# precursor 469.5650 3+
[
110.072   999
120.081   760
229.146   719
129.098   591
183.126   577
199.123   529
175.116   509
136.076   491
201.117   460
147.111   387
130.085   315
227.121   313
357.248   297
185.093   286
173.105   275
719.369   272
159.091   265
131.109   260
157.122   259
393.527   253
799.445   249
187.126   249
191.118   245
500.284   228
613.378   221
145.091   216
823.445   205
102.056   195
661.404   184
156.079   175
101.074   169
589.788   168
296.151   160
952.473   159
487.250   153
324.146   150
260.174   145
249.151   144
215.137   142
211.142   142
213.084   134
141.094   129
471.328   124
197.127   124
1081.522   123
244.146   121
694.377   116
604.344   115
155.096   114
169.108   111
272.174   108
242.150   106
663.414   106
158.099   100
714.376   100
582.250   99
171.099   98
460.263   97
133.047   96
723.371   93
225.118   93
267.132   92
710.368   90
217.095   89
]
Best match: LDPEEEAEHPIK [90%]
Elemental formula: C61H95N15O23
Calculated monoisotopic mass: 1405.6725 Da
Error: +0.5 ppm
Cleavages seen: 7 of 11
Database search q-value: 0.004
Peptide ends: one end was not made by the enzyme
Order taken from the database: L1-D2, A7-H9, P10-I11
Peak labels:
mz,ion
102.056,immonium E
110.072,immonium H
130.085,y1-NH3
147.111,y1
357.248,y3
393.527,y10^3+
589.788,y10^2+
694.377,y6
823.445,y7
952.473,y8
1081.522,y9

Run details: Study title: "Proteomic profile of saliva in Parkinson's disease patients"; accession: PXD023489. Taxon: Homo sapiens. The protein sample was treated with trypsin for digestion. Acquisition was done on Q Exactive.